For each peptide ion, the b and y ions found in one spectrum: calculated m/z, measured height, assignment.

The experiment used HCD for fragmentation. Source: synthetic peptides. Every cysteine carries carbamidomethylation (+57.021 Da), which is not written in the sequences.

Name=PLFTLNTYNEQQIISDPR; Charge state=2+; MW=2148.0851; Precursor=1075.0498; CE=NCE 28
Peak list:
  211.144 <15> (b2)
  272.172 <100> (y2)
  358.213 <13> (b3)
  387.199 <7> (y3)
  459.260 <13> (b4)
  474.231 <27> (y4)
  572.344 <8> (b5)
  587.315 <25> (y5)
  686.387 <3> (b6)
  700.399 <10> (y6)
  828.457 <10> (y7)
  956.516 <3> (y8)
  1085.559 <3> (y9)
  1199.601 <15> (y10)
  1362.665 <15> (y11)
  1449.701 <3> (b12)
  1463.713 <13> (y12)
  1577.755 <17> (y13)
  1690.839 <3> (y14)

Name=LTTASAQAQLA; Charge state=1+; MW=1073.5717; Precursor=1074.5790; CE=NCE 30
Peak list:
  215.139 <17> (b2)
  387.224 <26> (b4)
  474.256 <24> (b5)
  545.293 <44> (b6)
  673.352 <74> (b7)
  744.389 <100> (b8)
  872.447 <53> (b9)
  985.531 <28> (b10)

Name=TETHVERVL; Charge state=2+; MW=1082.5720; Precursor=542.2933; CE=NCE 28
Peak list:
  231.098 <30> (b2)
  332.145 <5> (b3)
  376.724 <55> (y6 2+)
  387.271 <10> (y3)
  427.248 <100> (y7 2+)
  469.204 <20> (b4)
  476.746 <25> (b8 2+)
  491.769 <10> (y8 2+)
  516.314 <35> (y4)
  568.273 <15> (b5)
  615.382 <60> (y5)
  752.441 <35> (y6)
  853.489 <45> (y7)

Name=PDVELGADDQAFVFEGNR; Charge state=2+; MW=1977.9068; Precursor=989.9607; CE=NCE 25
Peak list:
  175.119 <4> (y1)
  213.087 <24> (b2)
  289.162 <2> (y2)
  312.155 <28> (b3)
  346.183 <19> (y3)
  441.198 <51> (b4)
  475.226 <17> (y4)
  554.282 <34> (b5)
  611.304 <9> (b6)
  622.294 <51> (y5)
  682.341 <12> (b7)
  721.363 <24> (y6)
  769.865 <4> (y14 2+)
  797.368 <13> (b8)
  834.387 <4> (y15 2+)
  868.431 <22> (y7)
  883.921 <6> (y16 2+)
  912.395 <10> (b9)
  939.468 <19> (y8)
  1040.453 <6> (b10)
  1067.527 <19> (y9)
  1111.490 <8> (b11)
  1182.554 <22> (y10)
  1258.559 <9> (b12)
  1297.581 <37> (y11)
  1357.627 <13> (b13)
  1368.618 <24> (y12)
  1425.639 <100> (y13)
  1504.695 <4> (b14)
  1538.723 <39> (y14)
  1633.738 <4> (b15)
  1667.766 <16> (y15)
  1766.834 <3> (y16)

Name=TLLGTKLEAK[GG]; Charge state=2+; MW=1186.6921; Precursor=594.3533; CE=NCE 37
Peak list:
  215.139 <100> (b2)
  261.156 <34> (y1)
  328.223 <4> (b3)
  332.193 <24> (y2)
  461.235 <5> (y3)
  574.320 <12> (y4)
  614.387 <4> (b6)
  702.414 <14> (y5)
  727.471 <5> (b7)
  803.462 <33> (y6)
  856.514 <5> (b8)
  860.484 <48> (y7)
  927.551 <8> (b9)
  973.568 <45> (y8)

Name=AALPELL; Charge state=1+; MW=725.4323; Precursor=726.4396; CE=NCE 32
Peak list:
  132.102 <5> (y1)
  143.081 <3> (b2)
  245.186 <19> (y2)
  256.166 <9> (b3)
  353.218 <3> (b4)
  374.229 <5> (y3)
  471.281 <100> (y4)
  482.261 <21> (b5)
  584.365 <10> (y5)
  595.345 <8> (b6)

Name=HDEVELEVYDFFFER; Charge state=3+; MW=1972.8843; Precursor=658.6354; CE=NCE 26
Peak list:
  175.119 <19> (y1)
  253.093 <10> (b2)
  426.690 <7> (b7 2+)
  451.230 <26> (y3)
  476.225 <5> (b8 2+)
  481.204 <9> (b4)
  598.298 <42> (y4)
  610.247 <42> (b5)
  723.331 <48> (b6)
  745.367 <46> (y5)
  852.373 <100> (b7)
  860.394 <69> (y6)
  861.406 <22> (y13 2+)
  951.442 <49> (b8)
  1023.457 <63> (y7)
  1122.526 <20> (y8)
  1251.568 <6> (y9)

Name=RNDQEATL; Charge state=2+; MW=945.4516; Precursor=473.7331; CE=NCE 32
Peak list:
  132.102 <43> (y1)
  233.150 <41> (y2)
  257.622 <3> (b4 2+)
  271.151 <6> (b2)
  322.143 <8> (b5 2+)
  357.662 <2> (b6 2+)
  386.178 <28> (b3)
  408.186 <7> (b7 2+)
  514.237 <40> (b4)
  643.279 <100> (b5)
  714.317 <76> (b6)
  815.364 <27> (b7)

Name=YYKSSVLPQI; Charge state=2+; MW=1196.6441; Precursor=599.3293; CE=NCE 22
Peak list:
  132.102 <11> (y1)
  260.160 <6> (y2)
  327.134 <5> (b2)
  357.213 <100> (y3)
  421.226 <2> (b7 2+)
  455.229 <2> (b3)
  469.753 <4> (b8 2+)
  470.297 <9> (y4)
  533.782 <13> (b9 2+)
  728.361 <8> (b6)
  743.430 <2> (y7)
  841.445 <65> (b7)
  871.525 <11> (y8)
  938.498 <4> (b8)
  1066.557 <7> (b9)

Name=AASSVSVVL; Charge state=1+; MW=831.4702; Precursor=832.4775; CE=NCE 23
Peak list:
  230.114 <2> (b3)
  231.170 <8> (y2)
  317.146 <6> (b4)
  416.214 <50> (b5)
  417.271 <12> (y4)
  503.246 <35> (b6)
  516.339 <6> (y5)
  602.314 <100> (b7)
  603.371 <2> (y6)
  690.403 <4> (y7)
  701.383 <88> (b8)